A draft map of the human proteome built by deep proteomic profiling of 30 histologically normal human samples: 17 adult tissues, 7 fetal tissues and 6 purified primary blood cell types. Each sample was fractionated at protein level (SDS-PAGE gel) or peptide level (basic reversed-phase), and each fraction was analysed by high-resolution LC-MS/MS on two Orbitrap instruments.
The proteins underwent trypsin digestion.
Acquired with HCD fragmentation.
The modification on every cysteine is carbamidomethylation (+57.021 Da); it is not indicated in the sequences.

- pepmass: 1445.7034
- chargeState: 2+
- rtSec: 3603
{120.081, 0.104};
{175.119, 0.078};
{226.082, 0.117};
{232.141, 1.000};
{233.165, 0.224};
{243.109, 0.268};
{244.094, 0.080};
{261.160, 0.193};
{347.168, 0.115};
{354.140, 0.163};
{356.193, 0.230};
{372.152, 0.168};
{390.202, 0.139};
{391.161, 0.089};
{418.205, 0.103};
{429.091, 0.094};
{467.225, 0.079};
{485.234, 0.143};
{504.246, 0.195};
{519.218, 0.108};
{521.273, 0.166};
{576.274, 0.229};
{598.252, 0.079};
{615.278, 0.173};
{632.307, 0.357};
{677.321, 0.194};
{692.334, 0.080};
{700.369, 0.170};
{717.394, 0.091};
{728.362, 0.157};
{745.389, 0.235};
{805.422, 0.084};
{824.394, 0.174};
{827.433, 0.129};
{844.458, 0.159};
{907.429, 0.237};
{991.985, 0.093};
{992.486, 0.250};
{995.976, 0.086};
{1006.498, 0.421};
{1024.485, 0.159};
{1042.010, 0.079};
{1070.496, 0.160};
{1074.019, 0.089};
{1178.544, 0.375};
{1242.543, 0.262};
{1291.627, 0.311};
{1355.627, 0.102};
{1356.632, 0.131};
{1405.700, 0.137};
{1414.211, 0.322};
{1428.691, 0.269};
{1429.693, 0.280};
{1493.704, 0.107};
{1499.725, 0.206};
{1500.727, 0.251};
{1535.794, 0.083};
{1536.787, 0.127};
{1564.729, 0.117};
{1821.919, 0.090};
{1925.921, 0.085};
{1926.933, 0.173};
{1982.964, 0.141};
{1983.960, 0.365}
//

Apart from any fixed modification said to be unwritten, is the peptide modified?
Yes (oxidation on M19).

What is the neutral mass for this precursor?
Take the m/z, subtract 1.00728, multiply what remains by 2, and you get 2889.392 Da.

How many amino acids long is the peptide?
27 amino acid residues.

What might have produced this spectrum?
LFENQLVGPESIAHIGDVM[Oxidation]FTGTADGR, probability 0.99

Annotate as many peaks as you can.
175.119 y(1), 232.141 y(2), 347.168 y(3), 418.205 y(4), 576.274 y(6), 677.321 y(7), 824.394 y(8), 1070.496 y(10), 1242.543 y(12), 1355.627 y(13), 261.160 b(2), 390.202 b(3), 504.246 b(4), 632.307 b(5), 745.389 b(6), 844.458 b(7), 1535.794 b(14), 907.429 y(9)-CH4SO, 1006.498 y(10)-CH4SO, 1178.544 y(12)-CH4SO, 1291.627 y(13)-CH4SO, 1428.691 y(14)-CH4SO, 1499.725 y(15)-CH4SO, 1982.964 y(20)-CH4SO, 615.278 b(5)-NH3, 728.362 b(6)-NH3, 827.433 b(7)-NH3, 233.165 a(2), 717.394 a(6), 244.094 int ADG, 354.140 int ENQ-H2O, 356.193 int NQL, 372.152 int ENQ, 391.161 int FEN, 485.234 int ENQL, 519.218 int FENQ, 120.081 Imm-F, 1356.632 y(13) M+1, 1429.693 y(14)-CH4SO M+1, 1500.727 y(15)-CH4SO M+1, 1536.787 b(14) M+1

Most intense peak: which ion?
At m/z 232.141: y(2), corresponding to the last 2 residues (GR), charge 1+.

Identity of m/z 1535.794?
m/z: 1535.794 | Ion: b(14) | Description: the first 14 residues (LFENQLVGPESIAH), charge 1+

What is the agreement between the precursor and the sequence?
With a calculated m/z of 1445.7056, the error comes to -1.5 ppm.

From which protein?
Adipocyte plasma membrane-associated protein (APMAP, Q9HDC9), residues 94 to 120.